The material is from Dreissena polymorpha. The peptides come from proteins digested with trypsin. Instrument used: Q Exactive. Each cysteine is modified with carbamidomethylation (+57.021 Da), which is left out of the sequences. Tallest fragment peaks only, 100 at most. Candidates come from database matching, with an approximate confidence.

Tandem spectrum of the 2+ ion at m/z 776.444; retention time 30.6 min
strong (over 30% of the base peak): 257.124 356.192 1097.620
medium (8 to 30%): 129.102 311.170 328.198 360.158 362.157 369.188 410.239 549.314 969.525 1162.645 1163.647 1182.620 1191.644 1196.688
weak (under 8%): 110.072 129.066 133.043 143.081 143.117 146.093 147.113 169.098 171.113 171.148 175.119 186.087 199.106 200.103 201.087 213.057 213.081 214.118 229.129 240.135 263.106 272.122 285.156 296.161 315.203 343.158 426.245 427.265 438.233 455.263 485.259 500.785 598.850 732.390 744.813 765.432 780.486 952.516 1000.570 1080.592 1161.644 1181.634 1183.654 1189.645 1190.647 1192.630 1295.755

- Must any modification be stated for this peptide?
  The answer is no.

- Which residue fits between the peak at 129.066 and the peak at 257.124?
  Here the gap is 128.058, a match for glutamine (Q) with its residue mass of 128.059.

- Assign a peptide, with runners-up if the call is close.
  AGQVVPGYGHAVLRK - very high, 99%

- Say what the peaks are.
  110.072 [immonium H], 129.066 [b2], 129.102 [y1-H2O], 143.117 [int(AV-CO)], 147.113 [y1], 171.113 [int(AV)], 186.087 [int(GQ)], 229.129 [a3], 257.124 [b3], 285.156 [int(GQV)], 328.198 [a4], 356.192 [b4], 427.265 [a5], 438.233 [b5-NH3], 455.263 [b5], 500.785 [y9++], 549.314 [y10++], 598.850 [y11++], 780.486 [y7], 1000.570 [y9], 1080.592 [y10-NH3], 1097.620 [y10], 1196.688 [y11], 1295.755 [y12]

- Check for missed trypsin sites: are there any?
  The enzyme failed to cut after R14, giving a count of 1.

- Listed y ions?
  y1, y7, y9, y10, y11 and y12.

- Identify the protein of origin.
  Citrate synthase (DPMN_018783, A0A9D4NHY0), residues 339 to 353; number of other genes with the same peptide: 2.

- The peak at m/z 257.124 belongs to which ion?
  m/z 257.124 corresponds to b3, i.e. the first 3 residues (AGQ), charge 1+.